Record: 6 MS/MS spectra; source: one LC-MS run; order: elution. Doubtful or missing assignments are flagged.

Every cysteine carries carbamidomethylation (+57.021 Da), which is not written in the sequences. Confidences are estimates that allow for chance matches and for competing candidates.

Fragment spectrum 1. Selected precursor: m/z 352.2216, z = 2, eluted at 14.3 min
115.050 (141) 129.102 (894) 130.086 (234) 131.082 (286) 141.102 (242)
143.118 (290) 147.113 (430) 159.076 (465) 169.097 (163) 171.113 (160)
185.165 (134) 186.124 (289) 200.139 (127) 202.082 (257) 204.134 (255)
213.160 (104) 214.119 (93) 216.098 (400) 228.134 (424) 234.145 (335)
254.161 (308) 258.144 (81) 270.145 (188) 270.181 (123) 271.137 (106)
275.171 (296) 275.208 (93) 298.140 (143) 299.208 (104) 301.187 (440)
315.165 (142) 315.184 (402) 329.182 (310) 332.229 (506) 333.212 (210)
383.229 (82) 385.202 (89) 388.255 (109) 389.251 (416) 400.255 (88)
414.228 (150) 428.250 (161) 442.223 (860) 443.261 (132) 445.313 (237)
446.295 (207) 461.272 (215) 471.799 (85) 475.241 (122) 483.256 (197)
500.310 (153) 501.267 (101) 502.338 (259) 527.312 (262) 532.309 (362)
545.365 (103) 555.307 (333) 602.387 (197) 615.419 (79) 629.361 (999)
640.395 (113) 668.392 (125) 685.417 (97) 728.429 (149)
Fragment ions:
- 147.113: y1
- 234.145: y2
- 333.212: y3
- 446.295: y4
- 545.365: y5
- 602.387: y6
- 159.076: b2
- 258.144: b3
- 129.102: y1-H2O
- 130.086: y1-NH3
- 131.082: a2
Leading candidate: TGVIVSK
Conf.: 0.95
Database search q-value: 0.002; From protein: 40S ribosomal protein S4 (A0A0F7SUM4); Precursor neutral mass: 702.429 Da
Likely co-fragmented peptide: TGGIVPAEGKK, charge 3, m/z 352.87; its peaks: b3 216.098, y2 275.208, b4 329.182, y3 332.229, b5 428.250, y4 461.272, y5 532.309, y6 629.361, y7 728.429

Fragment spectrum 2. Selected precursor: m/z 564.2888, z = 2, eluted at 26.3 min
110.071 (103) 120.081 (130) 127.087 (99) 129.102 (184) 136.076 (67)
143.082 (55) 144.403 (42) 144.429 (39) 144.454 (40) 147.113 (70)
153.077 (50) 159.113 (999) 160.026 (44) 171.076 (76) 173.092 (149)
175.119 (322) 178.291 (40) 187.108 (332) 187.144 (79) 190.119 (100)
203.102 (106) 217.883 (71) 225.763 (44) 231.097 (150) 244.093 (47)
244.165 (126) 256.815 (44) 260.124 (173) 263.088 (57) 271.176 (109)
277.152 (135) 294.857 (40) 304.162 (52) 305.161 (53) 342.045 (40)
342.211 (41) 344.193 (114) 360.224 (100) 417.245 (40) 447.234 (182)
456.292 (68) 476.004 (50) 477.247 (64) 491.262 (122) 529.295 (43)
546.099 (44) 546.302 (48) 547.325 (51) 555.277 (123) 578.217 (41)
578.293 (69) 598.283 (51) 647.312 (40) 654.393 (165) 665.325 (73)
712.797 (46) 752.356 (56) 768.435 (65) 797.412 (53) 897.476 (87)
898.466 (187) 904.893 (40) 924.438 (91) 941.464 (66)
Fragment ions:
- 175.119: y1
- 456.292: y4
- 654.393: y6
- 768.435: y7
- 897.476: y8
- 231.097: b2
- 271.176: y2-NH3
- 342.211: y3-NH3
- 203.102: a2
- 555.277: precursor-H2O 2+
Leading candidate: TEENPTPAIR
Conf.: 0.90
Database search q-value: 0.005; From protein: Uncharacterized protein (A0A0F7SMU9); Precursor neutral mass: 1126.563 Da

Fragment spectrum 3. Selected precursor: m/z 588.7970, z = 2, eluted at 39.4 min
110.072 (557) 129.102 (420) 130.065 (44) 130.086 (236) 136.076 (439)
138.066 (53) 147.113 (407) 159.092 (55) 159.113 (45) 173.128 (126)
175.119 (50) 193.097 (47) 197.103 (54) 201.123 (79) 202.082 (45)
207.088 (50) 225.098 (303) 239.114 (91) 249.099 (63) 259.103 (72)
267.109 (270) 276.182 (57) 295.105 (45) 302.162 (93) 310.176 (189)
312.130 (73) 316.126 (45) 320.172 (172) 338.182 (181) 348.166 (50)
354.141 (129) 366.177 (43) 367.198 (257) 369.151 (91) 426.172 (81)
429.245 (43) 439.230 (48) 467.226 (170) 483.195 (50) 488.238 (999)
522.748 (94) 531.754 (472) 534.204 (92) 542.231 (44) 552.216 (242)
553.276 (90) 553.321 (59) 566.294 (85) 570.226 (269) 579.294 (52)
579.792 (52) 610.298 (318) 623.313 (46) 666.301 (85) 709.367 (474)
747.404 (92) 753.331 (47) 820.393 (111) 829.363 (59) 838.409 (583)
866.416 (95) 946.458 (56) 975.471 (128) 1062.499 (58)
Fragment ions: nothing assigned
Leading candidate: no peptide assigned
Precursor neutral mass: 1175.579 Da

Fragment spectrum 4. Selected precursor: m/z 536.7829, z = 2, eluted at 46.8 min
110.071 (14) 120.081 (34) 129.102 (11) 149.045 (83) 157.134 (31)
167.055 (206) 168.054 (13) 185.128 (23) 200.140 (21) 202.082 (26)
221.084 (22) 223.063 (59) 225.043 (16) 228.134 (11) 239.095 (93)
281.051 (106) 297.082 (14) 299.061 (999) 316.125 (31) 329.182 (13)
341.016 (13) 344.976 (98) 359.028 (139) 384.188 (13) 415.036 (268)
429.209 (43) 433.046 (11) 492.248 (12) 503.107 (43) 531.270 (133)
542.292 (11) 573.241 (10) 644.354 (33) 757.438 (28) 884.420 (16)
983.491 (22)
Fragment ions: nothing assigned
Leading candidate: none found
Precursor neutral mass: 1071.551 Da

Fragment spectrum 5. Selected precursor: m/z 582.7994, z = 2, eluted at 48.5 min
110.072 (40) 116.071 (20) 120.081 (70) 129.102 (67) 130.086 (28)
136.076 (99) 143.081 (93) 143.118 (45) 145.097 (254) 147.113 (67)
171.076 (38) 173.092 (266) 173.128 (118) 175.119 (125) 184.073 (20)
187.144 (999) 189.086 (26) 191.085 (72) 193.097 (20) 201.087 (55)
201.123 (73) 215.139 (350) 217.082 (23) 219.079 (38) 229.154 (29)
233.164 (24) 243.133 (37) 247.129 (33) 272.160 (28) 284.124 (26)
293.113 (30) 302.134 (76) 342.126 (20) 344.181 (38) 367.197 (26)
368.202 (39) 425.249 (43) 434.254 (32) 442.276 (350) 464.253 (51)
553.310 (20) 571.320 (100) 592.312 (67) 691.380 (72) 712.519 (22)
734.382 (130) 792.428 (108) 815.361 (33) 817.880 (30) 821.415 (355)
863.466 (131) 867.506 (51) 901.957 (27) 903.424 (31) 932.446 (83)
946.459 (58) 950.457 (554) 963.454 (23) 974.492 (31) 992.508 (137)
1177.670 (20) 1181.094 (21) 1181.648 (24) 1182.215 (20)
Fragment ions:
- 147.113: y1
- 464.253: y4
- 592.312: y5
- 691.380: y6
- 792.428: y7
- 863.466: y8
- 992.508: y9
- 173.092: b2
- 302.134: b3
- 129.102: y1-H2O
- 130.086: y1-NH3
- 229.154: y2-NH3
- 974.492: y9-H2O
- 284.124: b3-H2O
- 145.097: a2
- 272.160: internal ATV
Leading candidate: TAEATVQSMVK
Conf.: 0.98
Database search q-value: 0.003; From protein: Pattern-formation protein/guanine nucleotide exchange factor (A0A0F7SK31); Precursor neutral mass: 1163.584 Da
Likely co-fragmented peptide: TLESYEPAVR, charge 2, m/z 582.80; its peaks: y1 175.119, b2 215.139, b3 344.181, y4 442.276, y5 571.320, y6 734.382, y7 821.415, y8 950.457

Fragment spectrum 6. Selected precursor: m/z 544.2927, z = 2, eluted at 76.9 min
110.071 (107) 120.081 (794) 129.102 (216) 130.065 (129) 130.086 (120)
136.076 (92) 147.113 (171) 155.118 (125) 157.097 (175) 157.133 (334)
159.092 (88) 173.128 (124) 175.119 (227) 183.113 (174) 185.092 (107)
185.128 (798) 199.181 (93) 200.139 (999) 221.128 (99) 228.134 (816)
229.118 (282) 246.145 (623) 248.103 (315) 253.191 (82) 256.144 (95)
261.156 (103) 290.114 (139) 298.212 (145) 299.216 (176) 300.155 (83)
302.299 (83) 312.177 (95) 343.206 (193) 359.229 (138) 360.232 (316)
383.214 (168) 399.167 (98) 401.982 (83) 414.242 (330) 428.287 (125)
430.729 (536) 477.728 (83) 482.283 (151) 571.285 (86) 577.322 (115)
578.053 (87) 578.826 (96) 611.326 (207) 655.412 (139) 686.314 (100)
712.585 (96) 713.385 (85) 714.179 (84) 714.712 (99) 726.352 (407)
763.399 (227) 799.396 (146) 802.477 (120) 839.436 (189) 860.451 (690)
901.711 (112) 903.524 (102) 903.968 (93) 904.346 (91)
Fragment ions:
- 147.113: y1
- 577.322: y5
- 763.399: y6
- 860.451: y7
- 430.729: y7 2+
- 228.134: b2
- 129.102: y1-H2O
- 130.086: y1-NH3
- 200.139: a2
- 399.167: internal PWD
- 159.092: imm. W
Leading candidate: NLPWDTTLK
Conf.: 0.75
Close rivals: something unlisted - 0.25
Precursor neutral mass: 1086.571 Da

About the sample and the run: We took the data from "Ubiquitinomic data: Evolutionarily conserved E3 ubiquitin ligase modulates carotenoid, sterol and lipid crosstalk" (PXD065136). The sample material stems from Phaffia rhodozyma. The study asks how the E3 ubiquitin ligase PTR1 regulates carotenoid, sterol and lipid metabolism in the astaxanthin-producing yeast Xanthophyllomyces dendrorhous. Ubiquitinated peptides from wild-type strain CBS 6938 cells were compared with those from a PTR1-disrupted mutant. Experimental condition: strain: CBS 6938; material: cells; time: 12 h culture; extract: K-ε-GG ubiquitin remnant peptide enrichment. The digestion used trypsin. Peptides were fragmented with HCD and the spectra were recorded on Q Exactive HF-X.